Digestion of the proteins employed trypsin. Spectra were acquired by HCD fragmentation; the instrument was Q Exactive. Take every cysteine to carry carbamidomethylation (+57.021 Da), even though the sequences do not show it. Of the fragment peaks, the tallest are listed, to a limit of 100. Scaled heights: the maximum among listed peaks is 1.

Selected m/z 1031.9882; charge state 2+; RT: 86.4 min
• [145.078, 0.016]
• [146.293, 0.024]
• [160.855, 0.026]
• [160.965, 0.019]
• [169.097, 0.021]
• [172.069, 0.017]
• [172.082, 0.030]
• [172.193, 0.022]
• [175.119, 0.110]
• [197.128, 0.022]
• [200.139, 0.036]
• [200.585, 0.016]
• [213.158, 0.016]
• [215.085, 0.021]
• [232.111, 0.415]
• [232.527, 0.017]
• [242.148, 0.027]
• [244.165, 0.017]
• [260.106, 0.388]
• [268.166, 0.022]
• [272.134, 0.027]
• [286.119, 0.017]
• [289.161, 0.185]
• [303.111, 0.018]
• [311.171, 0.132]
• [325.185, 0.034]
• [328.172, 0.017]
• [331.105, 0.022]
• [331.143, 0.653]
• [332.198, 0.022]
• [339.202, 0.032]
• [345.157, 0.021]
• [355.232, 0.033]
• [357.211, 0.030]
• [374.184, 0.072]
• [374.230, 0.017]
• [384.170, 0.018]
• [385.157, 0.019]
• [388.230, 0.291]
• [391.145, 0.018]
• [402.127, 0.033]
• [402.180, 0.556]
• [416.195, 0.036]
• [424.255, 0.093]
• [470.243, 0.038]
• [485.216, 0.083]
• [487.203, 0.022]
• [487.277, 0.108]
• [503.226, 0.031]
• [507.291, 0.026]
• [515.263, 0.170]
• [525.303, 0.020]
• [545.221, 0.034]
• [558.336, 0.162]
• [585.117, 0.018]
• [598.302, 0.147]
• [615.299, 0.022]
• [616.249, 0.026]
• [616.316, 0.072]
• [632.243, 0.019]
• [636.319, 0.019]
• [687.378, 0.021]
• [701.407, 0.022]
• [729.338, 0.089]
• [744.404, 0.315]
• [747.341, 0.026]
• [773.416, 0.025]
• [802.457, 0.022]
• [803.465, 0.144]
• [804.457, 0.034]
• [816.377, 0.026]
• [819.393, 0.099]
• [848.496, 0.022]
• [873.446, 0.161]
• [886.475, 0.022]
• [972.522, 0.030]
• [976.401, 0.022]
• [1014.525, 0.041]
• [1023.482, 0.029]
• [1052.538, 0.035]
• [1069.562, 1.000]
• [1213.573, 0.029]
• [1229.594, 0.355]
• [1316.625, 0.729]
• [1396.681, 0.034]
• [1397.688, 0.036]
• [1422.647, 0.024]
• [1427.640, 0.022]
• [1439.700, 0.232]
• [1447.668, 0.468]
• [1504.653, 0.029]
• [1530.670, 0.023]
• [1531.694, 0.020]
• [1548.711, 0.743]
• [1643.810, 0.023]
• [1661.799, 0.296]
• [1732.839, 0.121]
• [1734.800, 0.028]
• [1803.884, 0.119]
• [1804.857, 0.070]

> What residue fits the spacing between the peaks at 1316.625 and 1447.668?
The gap comes to 131.043. The residue that fits is methionine (M), residue mass 131.040.

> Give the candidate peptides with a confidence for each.
CVAALTMSCPVEGEAVVNR
Certainty: secure, 99%

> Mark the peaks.
175.119 y1
197.128 PV internal
232.111 a2
242.148 VAA internal
260.106 b2
272.134 y2-NH3
289.161 y2
331.143 b3
355.232 VAAL internal
357.211 AALT internal
374.184 a4
384.170 b4-H2O
388.230 y3
402.180 b4
515.263 b5
558.336 y5
598.302 b6-H2O
615.299 y11^2
616.316 b6
687.378 y6
729.338 b7-H2O
744.404 y7
816.377 b8-H2O
873.446 y8
976.401 b9-H2O
1023.482 p-NH3^2
1052.538 y10-NH3
1069.562 y10
1229.594 y11
1316.625 y12
1447.668 y13
1531.694 y14-NH3
1548.711 y14
1661.799 y15
1732.839 y16
1803.884 y17